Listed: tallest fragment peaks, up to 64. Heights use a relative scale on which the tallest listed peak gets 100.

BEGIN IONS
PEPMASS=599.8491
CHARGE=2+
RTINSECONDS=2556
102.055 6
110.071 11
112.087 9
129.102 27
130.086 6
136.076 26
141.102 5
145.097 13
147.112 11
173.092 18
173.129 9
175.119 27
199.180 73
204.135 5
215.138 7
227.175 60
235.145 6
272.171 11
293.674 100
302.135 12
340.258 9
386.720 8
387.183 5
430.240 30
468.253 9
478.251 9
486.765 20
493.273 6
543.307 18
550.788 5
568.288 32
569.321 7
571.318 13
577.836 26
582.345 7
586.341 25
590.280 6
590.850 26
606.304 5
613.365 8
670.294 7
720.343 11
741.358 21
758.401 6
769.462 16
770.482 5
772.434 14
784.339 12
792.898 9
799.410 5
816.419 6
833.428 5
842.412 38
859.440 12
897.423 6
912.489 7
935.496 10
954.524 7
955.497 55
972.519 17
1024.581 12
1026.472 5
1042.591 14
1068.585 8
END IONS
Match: IILTGDRPTGR
Probability correct: 99%
Mods: none; Chemical formula: C51H91N17O16; Calculated monoisotopic mass: 1197.6830 Da; Intensity explained: 60%; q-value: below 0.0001; Neutral mass: 1197.684 Da; Residues whose order the peaks leave open: G5-D6, P8-G10
Assigned peaks: 175.119 is y1, 430.240 is y4, 586.341 is y5, 293.674 is y5++, 758.401 is y7, 859.440 is y8, 972.519 is y9, 486.765 is y9++, 543.307 is y10++, 227.175 is b2, 340.258 is b3, 769.462 is b7, 1024.581 is b10, 569.321 is y5-NH3, 741.358 is y7-NH3, 842.412 is y8-NH3, 954.524 is y9-H2O, 955.497 is y9-NH3, 478.251 is y9-NH3++, 1068.585 is y10-NH3, 199.180 is a2, 590.850 is precursor-H2O++, 215.138 is internal LT, 112.087 is imm R-NH3

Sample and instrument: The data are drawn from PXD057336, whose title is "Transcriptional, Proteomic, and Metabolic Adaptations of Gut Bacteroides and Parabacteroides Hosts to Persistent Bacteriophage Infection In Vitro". The digestion used trypsin. For these measurements the instrument was Orbitrap Exploris 480 and fragmentation was done by HCD.